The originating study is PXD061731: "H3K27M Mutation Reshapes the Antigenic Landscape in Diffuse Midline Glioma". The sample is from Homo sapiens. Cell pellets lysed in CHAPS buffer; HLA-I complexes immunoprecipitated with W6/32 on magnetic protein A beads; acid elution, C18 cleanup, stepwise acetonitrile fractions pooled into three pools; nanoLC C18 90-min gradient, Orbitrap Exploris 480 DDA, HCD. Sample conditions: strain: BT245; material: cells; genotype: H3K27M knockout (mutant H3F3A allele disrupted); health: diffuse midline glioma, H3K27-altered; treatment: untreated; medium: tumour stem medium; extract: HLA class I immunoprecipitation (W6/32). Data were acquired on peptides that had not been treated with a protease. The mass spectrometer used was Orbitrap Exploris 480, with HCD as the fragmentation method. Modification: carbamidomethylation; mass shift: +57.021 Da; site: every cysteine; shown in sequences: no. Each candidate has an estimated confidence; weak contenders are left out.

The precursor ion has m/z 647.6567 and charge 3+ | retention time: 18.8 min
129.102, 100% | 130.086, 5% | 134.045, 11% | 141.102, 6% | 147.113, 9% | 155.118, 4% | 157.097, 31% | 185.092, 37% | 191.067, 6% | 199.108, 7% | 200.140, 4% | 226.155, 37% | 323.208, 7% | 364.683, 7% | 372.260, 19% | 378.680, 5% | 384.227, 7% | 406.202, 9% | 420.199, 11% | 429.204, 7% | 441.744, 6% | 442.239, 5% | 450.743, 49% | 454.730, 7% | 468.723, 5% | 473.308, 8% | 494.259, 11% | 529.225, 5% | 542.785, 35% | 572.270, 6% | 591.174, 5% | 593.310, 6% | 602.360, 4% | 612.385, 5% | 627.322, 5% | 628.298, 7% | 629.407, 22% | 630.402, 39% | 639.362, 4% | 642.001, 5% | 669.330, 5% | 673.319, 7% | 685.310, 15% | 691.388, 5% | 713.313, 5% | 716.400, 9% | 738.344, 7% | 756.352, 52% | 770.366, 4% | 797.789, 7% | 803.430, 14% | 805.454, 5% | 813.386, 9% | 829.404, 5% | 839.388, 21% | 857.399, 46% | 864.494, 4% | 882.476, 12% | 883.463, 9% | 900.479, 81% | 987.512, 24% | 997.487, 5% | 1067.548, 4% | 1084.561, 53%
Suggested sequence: SPKAEDGATPSPSNETPKK
Match confidence: 99%
Next best: none found
PTMs: none
Error: -0.2 ppm
Matched intensity: 76%
Bond coverage: 14 of 18
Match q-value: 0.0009
From protein: Myristoylated alanine-rich C-kinase substrate (MARCKS, P29966)
Measured neutral mass: 1939.948 Da
Residues whose order the peaks leave open: S1-P2, E5-D6, N14-E15, P17-K18
Annotation: 129.10 is y1-H2O, 900.48 is y8, 1084.56 is y10, 756.35 is b8, 450.74 is y8++, 857.40 is b9, 226.16 is int PK, 185.09 is b2, 542.79 is y10++, 157.10 is b3++, 987.51 is y9, 839.39 is b9-H2O, 372.26 is y3, 685.31 is b7, 803.43 is y7, 882.48 is y8-H2O, 494.26 is y9++, 420.20 is b9-H2O++, 716.40 is y6, 147.11 is y1, 473.31 is y4, 429.20 is b9++, 628.30 is b6, 199.11 is int TP, 384.23 is b4, 738.34 is b8-H2O, 593.31 is y11++, 529.23 is int PSNET, 130.09 is y1-NH3, 378.68 is b8++, 829.40 is a9, 468.72 is b10-H2O++, 200.14 is int KA, 770.37 is y15-H2O++